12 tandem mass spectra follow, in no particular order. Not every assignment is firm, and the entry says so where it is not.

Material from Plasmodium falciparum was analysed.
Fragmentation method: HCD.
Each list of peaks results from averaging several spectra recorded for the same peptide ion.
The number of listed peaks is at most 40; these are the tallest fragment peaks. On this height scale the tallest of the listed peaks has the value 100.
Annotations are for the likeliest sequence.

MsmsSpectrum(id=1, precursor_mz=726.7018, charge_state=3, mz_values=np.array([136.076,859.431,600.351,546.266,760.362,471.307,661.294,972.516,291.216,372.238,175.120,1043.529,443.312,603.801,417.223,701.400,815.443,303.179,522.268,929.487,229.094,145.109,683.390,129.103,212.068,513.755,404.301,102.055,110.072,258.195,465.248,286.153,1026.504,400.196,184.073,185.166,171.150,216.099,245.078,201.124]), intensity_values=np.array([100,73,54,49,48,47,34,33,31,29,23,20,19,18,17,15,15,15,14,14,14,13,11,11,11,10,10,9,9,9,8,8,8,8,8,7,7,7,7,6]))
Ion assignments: 175.120 y1, 303.179 y2, 417.223 y3, 546.266 y4, 661.294 y5, 760.362 y6, 859.431 y7, 972.516 y8, 258.195 b1, 372.238 b2, 471.307 b3, 600.351 b4, 701.400 b5, 815.443 b6, 929.487 b7, 1043.529 b8, 286.153 y2-NH3, 400.196 y3-NH3, 683.390 b5-H2O, 1026.504 b8-NH3, 443.312 a3, 216.099 int(TN), 229.094 int(NN), 245.078 int(DE), 102.055 imm E, 136.076 imm Y, 145.109 whole tag
Call: (itraq4)-LNVETNNNYIVVDENQR [very high, 99%]
Mods: an iTRAQ 4-plex tag on the N-terminus
Calculated monoisotopic mass: 2177.0835 Da
Residues whose order the peaks leave open: none

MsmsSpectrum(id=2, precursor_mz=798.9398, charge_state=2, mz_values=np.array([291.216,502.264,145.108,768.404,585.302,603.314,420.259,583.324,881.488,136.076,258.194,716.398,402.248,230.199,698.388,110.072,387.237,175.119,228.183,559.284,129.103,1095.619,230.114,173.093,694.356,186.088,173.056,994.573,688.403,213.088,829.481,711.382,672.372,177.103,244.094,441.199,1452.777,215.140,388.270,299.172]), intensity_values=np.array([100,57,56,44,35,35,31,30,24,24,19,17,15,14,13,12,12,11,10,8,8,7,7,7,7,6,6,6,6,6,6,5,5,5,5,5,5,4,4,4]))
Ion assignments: 291.216 y1, 420.259 y2, 583.324 y3, 711.382 y4, 768.404 y5, 881.488 y6, 994.573 y7, 1095.619 y8, 258.194 b1, 387.237 b2, 502.264 b3, 603.314 b4, 716.398 b5, 829.481 b6, 402.248 y2-H2O, 694.356 y4-NH3, 585.302 b4-H2O, 698.388 b5-H2O, 230.199 a1, 688.403 a5, 186.088 int(GQ), 215.140 int(TI), 299.172 int(IGQ), 136.076 imm Y, 145.108 whole tag
Call: (itraq4)-LEDTIIGQYEK(itraq4) [very high, 99%]
Mods: an iTRAQ 4-plex tag on the N-terminus and an iTRAQ 4-plex tag on K11
Calculated monoisotopic mass: 1595.8650 Da
Residues whose order the peaks leave open: none

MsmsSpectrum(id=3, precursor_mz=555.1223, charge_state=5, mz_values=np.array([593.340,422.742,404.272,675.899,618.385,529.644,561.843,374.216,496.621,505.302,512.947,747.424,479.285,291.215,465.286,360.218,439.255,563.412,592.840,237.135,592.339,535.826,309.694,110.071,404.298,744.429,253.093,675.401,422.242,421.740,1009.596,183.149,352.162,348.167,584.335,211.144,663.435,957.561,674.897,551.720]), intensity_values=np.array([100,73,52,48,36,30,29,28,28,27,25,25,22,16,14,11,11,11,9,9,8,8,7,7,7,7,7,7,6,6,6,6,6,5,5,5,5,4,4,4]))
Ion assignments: 291.215 y1, 563.412 y2, 404.272 y4(2+), 1009.596 y6, 505.302 y6(2+), 561.843 y7(2+), 675.899 y9(2+), 744.429 y10(2+), 496.621 y10(3+), 529.644 y11(3+), 618.385 b4, 309.694 b4(2+), 747.424 b5, 374.216 b5(2+), 422.742 b6(2+), 957.561 b7, 479.285 b7(2+), 535.826 b8(2+), 593.340 b9(2+), 512.947 b12(3+), 584.335 b9-H2O(2+), 551.720 precursor-NH3(5+), 183.149 int(PL-CO), 211.144 int(PL), 237.135 int(VH), 253.093 int(HD), 352.162 int(DVH), 439.255 int(PLID), 110.071 imm H
Call: (itraq4)-K(itraq4)GSGEPLIDVHDLISDMIK(itraq4)K(itraq4) [very high, 99%]
Mods: an iTRAQ 4-plex tag on the N-terminus, an iTRAQ 4-plex tag on K1, an iTRAQ 4-plex tag on K19 and an iTRAQ 4-plex tag on K20
Calculated monoisotopic mass: 2770.5750 Da
Residues whose order the peaks leave open: K1-G4, S15-D16, M17-I18

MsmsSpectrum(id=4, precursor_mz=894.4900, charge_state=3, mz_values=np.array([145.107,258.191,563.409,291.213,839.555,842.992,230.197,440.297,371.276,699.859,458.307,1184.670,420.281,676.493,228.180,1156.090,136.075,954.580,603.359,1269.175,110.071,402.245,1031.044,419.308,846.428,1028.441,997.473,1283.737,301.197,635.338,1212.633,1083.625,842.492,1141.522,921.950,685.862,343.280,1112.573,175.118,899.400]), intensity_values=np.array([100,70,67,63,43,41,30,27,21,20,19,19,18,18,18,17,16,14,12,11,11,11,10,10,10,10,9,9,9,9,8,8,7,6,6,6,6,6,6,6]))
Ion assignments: 291.213 y1, 563.409 y2, 676.493 y3, 839.555 y4, 420.281 y4(2+), 954.580 y5, 1083.625 y6, 1184.670 y7, 1283.737 y8, 842.992 y10(2+), 1031.044 y13(2+), 1112.573 y14(2+), 1156.090 y15(2+), 1212.633 y16(2+), 258.191 b1, 371.276 b2, 458.307 b3, 997.473 b7, 635.338 b8(2+), 699.859 b9(2+), 921.950 b13(2+), 440.297 b3-H2O, 603.359 b4-H2O, 230.197 a1, 343.280 a2, 402.245 int(K(itraq4)E), 136.075 imm Y, 145.107 whole tag
Call: (itraq4)-LISYC(cam)TDK(itraq4)EVTEDYIK(itraq4)K(itraq4) [very high, 99%]
Mods: an iTRAQ 4-plex tag on the N-terminus, carbamidomethylation on C5, an iTRAQ 4-plex tag on K8, an iTRAQ 4-plex tag on K16 and an iTRAQ 4-plex tag on K17
Calculated monoisotopic mass: 2680.4481 Da
Residues whose order the peaks leave open: C5-D7

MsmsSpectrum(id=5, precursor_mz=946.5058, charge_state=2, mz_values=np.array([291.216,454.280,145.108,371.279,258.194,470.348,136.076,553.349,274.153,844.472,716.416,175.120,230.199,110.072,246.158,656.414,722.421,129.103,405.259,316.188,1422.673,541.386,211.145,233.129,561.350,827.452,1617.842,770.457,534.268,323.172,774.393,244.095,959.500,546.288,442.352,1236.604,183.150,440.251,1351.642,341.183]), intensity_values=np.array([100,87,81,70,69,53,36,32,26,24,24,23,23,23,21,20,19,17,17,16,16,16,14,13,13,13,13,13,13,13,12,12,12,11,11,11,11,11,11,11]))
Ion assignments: 291.216 y1, 454.280 y2, 553.349 y3, 716.416 y4, 844.472 y5, 959.500 y6, 1236.604 y8, 1351.642 y9, 1422.673 y10, 258.194 b1, 371.279 b2, 470.348 b3, 541.386 b4, 656.414 b5, 770.457 b6, 827.452 y5-NH3, 230.199 a1, 442.352 a3, 244.095 int(DQ), 136.076 imm Y, 145.108 whole tag
Call: (itraq4)-IIVADNYDQYVYK(itraq4) [very high, 99%]
Mods: an iTRAQ 4-plex tag on the N-terminus and an iTRAQ 4-plex tag on K13
Calculated monoisotopic mass: 1890.9971 Da
Residues whose order the peaks leave open: none

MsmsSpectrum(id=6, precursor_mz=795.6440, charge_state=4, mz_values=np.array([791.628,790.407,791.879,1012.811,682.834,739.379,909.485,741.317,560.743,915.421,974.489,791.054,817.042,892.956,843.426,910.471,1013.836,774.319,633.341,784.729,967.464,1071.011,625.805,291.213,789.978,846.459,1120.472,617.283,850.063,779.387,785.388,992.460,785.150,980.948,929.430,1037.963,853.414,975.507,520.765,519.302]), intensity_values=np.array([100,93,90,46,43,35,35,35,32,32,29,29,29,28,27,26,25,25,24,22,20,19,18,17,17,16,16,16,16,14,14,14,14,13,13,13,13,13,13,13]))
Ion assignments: 291.213 y1, 519.302 y3, 633.341 y4, 846.459 y6, 520.765 y8(2+), 1120.472 b8, 560.743 b8(2+), 617.283 b9(2+)
Call: (itraq4)-HIYNSMDDLYVEK(itraq4)ENGHNVNNNK(itraq4) [high, 90%]
Mods: an iTRAQ 4-plex tag on the N-terminus, an iTRAQ 4-plex tag on K13 and an iTRAQ 4-plex tag on K23
Calculated monoisotopic mass: 3178.5467 Da
Residues whose order the peaks leave open: H1-D8, Y10-N15, G16-H17, N18-V19

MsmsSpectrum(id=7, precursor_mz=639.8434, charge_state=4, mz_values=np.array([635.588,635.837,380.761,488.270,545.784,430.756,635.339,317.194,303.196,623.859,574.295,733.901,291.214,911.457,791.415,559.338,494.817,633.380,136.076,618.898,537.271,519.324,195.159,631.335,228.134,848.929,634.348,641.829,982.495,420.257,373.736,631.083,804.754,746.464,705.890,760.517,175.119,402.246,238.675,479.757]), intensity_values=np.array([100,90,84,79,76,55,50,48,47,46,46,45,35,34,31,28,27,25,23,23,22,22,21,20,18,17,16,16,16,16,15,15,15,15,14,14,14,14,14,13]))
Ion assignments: 175.119 y1, 760.517 y5, 380.761 y5(2+), 494.817 y7(2+), 559.338 y8(2+), 623.859 y9(2+), 733.901 y11(2+), 791.415 y12(2+), 848.929 y13(2+), 633.380 b3, 317.194 b3(2+), 746.464 b4, 373.736 b4(2+), 430.756 b5(2+), 488.270 b6(2+), 545.784 b7(2+), 574.295 b8(2+), 479.757 b6-NH3(2+), 537.271 b7-NH3(2+), 635.339 precursor-H2O(4+), 635.588 precursor-NH3(4+), 228.134 int(LN), 136.076 imm Y, 635.837 precursor-NH3(4+) 13C
Call: (itraq4)-K(itraq4)SELNDDGYEEIDK(itraq4)TVLR [very high, 99%]
Mods: an iTRAQ 4-plex tag on the N-terminus, an iTRAQ 4-plex tag on K1 and an iTRAQ 4-plex tag on K14
Calculated monoisotopic mass: 2555.3444 Da
Residues whose order the peaks leave open: K1-E3, I12-D13, K14-L17

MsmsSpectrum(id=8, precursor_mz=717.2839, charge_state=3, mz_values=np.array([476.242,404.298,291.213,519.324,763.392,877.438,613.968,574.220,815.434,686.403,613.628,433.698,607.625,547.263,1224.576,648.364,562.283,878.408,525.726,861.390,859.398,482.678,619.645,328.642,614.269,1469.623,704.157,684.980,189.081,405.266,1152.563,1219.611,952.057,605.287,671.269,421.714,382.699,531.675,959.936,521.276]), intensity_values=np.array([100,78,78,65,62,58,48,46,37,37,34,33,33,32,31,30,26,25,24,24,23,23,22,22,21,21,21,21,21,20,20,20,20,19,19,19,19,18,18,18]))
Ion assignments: 291.213 y1, 404.298 y2, 519.324 y3, 648.364 y4, 763.392 y5, 877.438 y6, 531.675 b7-H3PO4(2+)
Call: (itraq4)-HYS(ph)S(ph)DVS(ph)LNDEDLK(itraq4) [low, 40%] or (itraq4)-HY(ph)SS(ph)DVS(ph)LNDEDLK(itraq4) [very low, 20%] or (itraq4)-HY(ph)S(ph)S(ph)DVSLNDEDLK(itraq4) [very low, 20%] or (itraq4)-HY(ph)S(ph)SDVS(ph)LNDEDLK(itraq4) [very low, 15%]
Positional isomers that this scan does not fully resolve.

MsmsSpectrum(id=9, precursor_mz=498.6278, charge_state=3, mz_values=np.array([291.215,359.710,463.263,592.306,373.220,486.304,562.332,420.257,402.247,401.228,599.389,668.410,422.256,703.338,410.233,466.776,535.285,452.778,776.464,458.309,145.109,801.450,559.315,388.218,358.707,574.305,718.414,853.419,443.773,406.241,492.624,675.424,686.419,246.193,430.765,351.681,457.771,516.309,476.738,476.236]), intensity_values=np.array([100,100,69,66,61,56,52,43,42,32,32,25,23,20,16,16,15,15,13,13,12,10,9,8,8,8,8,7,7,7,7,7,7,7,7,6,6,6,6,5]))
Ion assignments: 291.215 y1, 406.241 y2, 463.263 y3, 562.332 y4, 776.464 y6, 718.414 b3, 359.710 b3(2+), 410.233 b4(2+), 466.776 b5(2+), 516.309 b6(2+), 801.450 b4-H2O, 401.228 b4-H2O(2+), 457.771 b5-H2O(2+), 492.624 precursor-H2O(3+), 145.109 whole tag
Call: (itraq4)-K(itraq4)WDTLVGDK(itraq4) [very high, 99%]
Mods: an iTRAQ 4-plex tag on the N-terminus, an iTRAQ 4-plex tag on K1 and an iTRAQ 4-plex tag on K9
Calculated monoisotopic mass: 1492.8615 Da
Residues whose order the peaks leave open: K1-D3

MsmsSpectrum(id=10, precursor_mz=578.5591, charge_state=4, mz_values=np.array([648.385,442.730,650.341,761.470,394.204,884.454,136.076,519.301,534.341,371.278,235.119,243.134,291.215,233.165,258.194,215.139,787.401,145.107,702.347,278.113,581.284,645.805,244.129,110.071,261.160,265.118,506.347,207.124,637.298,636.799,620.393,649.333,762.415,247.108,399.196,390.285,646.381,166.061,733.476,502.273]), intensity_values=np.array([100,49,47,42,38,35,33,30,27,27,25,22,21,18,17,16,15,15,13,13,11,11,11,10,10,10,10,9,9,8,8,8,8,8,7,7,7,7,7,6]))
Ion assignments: 291.215 y1, 519.301 y3, 650.341 y4, 787.401 y5, 394.204 y5(2+), 884.454 y6, 442.730 y6(2+), 581.284 y8(2+), 645.805 y9(2+), 702.347 y10(2+), 258.194 b1, 371.278 b2, 534.341 b3, 648.385 b4, 761.470 b5, 502.273 y3-NH3, 636.799 y9-H2O(2+), 637.298 y9-NH3(2+), 506.347 a3, 620.393 a4, 733.476 a5, 207.124 int(PH-CO), 215.139 int(LE-CO), 233.165 int(LF-CO), 235.119 int(PH), 243.134 int(LE), 261.160 int(LF), 278.113 int(YN), 110.071 imm H, 136.076 imm Y, 145.107 whole tag
Call: (itraq4)-ILYNLFLEYNPHMNNK(itraq4) [very high, 99%]
Mods: an iTRAQ 4-plex tag on the N-terminus and an iTRAQ 4-plex tag on K16
Calculated monoisotopic mass: 2310.2074 Da
Residues whose order the peaks leave open: Y9-N10

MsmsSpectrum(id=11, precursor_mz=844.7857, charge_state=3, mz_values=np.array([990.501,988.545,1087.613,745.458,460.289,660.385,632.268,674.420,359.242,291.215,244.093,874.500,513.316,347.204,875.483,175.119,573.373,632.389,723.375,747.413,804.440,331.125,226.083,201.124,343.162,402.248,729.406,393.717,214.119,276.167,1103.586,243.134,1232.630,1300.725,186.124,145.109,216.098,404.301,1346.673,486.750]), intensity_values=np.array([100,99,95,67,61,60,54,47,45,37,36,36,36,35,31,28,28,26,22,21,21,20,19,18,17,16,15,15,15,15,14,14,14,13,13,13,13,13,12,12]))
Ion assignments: 175.119 y1, 276.167 y2, 347.204 y3, 460.289 y4, 573.373 y5, 674.420 y6, 745.458 y7, 874.500 y8, 988.545 y9, 1087.613 y10, 1300.725 y12, 359.242 b2, 513.316 b4, 660.385 b5, 747.413 b6, 804.440 b7, 875.483 b8, 990.501 b9, 1103.586 b10, 1232.630 b11, 1346.673 b12, 729.406 b6-H2O, 632.389 a5, 186.124 int(NV-CO), 214.119 int(NV), 216.098 int(SGA), 226.083 int(EN-H2O), 243.134 int(LE), 244.093 int(EN), 331.125 int(SGAD), 343.162 int(ENV), 145.109 whole tag
Call: (itraq4)-LTPGFSGADLENVVNEATILATR [very high, 99%]
Mods: an iTRAQ 4-plex tag on the N-terminus
Calculated monoisotopic mass: 2531.3353 Da
Residues whose order the peaks leave open: L1-T2, P3-G4

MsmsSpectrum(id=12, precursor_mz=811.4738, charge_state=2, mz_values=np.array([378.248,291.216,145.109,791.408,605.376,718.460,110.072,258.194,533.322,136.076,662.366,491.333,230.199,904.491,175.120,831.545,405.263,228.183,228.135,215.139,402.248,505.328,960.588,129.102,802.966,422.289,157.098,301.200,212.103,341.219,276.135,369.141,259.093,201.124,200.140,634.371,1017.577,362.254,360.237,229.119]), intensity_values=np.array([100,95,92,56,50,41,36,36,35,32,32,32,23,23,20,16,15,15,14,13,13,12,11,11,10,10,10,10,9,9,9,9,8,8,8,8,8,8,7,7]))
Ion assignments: 291.216 y1, 378.248 y2, 491.333 y3, 605.376 y4, 718.460 y5, 831.545 y6, 960.588 y7, 258.194 b1, 405.263 b2, 533.322 b3, 662.366 b4, 791.408 b5, 904.491 b6, 1017.577 b7, 360.237 y2-H2O, 230.199 a1, 505.328 a3, 634.371 a4, 802.966 precursor-NH3(2+), 200.140 int(LN-CO), 201.124 int(IS), 228.135 int(LN), 259.093 int(EE), 276.135 int(FQ), 341.219 int(ILN), 145.109 whole tag
Call: (itraq4)-LFQEEILNISK(itraq4) [very high, 99%]
Mods: an iTRAQ 4-plex tag on the N-terminus and an iTRAQ 4-plex tag on K11
Calculated monoisotopic mass: 1620.9330 Da
Residues whose order the peaks leave open: none